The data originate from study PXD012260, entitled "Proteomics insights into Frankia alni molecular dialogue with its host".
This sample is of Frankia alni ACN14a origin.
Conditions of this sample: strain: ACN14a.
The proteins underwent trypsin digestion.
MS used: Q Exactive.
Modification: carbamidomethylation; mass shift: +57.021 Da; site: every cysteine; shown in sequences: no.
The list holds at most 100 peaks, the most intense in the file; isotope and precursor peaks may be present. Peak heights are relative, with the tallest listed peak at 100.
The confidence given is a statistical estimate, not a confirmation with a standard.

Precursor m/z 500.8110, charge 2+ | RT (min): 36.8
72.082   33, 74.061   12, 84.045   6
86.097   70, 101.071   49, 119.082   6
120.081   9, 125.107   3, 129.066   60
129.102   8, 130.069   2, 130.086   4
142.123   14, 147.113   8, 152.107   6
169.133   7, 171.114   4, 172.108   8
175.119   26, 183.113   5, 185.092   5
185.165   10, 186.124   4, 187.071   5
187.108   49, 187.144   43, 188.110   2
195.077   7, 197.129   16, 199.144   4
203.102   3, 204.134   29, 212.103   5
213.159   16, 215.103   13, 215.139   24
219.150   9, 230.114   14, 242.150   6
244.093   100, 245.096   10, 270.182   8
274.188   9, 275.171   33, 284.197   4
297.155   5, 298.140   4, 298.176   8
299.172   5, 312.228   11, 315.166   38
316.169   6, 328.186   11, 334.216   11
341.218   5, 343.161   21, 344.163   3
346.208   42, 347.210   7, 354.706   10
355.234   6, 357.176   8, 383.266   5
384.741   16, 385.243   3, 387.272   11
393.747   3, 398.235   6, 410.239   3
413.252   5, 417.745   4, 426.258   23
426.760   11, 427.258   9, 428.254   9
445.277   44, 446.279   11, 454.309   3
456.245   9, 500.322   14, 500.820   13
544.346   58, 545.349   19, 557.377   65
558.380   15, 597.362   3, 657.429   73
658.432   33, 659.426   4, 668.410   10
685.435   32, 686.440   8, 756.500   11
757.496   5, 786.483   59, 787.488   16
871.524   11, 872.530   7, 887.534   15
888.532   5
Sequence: LTTQGLIVR
Match probability: 99%
PTMs: none | Calculated monoisotopic mass: 999.6077 Da | Precursor mass error: -0.2 ppm | Matched intensity: 35% | Backbone bonds with an ion: 7 of 8 | Organism: Frankia alni
Interpreted peaks: 175.119 -> y1 +R, 274.188 -> y2 +V, 387.272 -> y3 +I, 557.377 -> y5 +GL, 685.435 -> y6 +Q, 786.483 -> y7 +T, 393.747 -> y7^2+, 887.534 -> y8 +T, 215.139 -> b2 +LT, 668.410 -> y6-17, 384.741 -> y7-18^2+, 197.129 -> b2-18, 298.176 -> b3-18, 187.144 -> a2, 284.197 -> internal GLI, 299.172 -> internal QGL, 383.266 -> internal GLIV, 72.082 -> imm V, 74.061 -> imm T, 84.045 -> imm Q-17, 86.097 -> imm L/I, 101.071 -> imm Q, 385.243 -> y7-18^2+ M+1, 558.380 -> y5 M+1, 686.440 -> y6 M+1, 787.488 -> y7 M+1, 888.532 -> y8 M+1
Further peaks fit a co-eluting peptide: GADVLVVAAGK, charge 2, m/z 500.29; its peaks: 129.066 -> b2, 147.113 -> y1, 204.134 -> y2, 244.093 -> b3, 275.171 -> y3, 343.161 -> b4, 346.208 -> y4, 445.277 -> y5, 456.245 -> b5, 544.346 -> y6, 657.429 -> y7, 756.500 -> y8, 871.524 -> y9